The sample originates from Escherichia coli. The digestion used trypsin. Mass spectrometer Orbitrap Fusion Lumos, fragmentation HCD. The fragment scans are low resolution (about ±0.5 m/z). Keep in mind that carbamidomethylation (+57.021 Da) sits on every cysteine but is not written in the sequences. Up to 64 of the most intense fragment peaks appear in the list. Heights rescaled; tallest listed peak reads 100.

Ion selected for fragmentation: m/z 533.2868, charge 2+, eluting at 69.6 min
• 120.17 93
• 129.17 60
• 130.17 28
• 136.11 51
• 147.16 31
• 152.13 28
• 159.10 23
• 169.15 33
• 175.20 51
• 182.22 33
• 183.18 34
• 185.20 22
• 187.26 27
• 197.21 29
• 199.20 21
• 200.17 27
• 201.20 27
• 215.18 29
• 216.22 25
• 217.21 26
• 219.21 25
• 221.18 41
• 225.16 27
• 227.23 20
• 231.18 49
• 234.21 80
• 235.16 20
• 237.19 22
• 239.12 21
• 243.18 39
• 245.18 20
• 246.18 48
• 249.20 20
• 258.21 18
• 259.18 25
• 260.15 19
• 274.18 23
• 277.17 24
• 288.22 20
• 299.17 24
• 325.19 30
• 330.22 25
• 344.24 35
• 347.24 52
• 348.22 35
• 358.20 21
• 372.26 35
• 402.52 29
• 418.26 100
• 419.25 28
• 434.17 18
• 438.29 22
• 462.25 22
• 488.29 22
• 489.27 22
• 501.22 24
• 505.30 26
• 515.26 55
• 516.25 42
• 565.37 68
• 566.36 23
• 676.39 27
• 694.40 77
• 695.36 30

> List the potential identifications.
1) [Gln->pyro-Glu]-QFIEFALSK 99%

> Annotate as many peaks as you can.
ion	m/z
y1	147.16
y2	234.21
y3	347.24
y4	418.26
y5	565.37
y6	694.40
b2	259.18
b3	372.26
b4	501.22
y1-H2O	129.17
y3-NH3	330.22
y6-H2O	676.39
a2	231.18
a3	344.24
immonium F	120.17
y4 M+1	419.25
y5 M+1	566.36
y6 M+1	695.36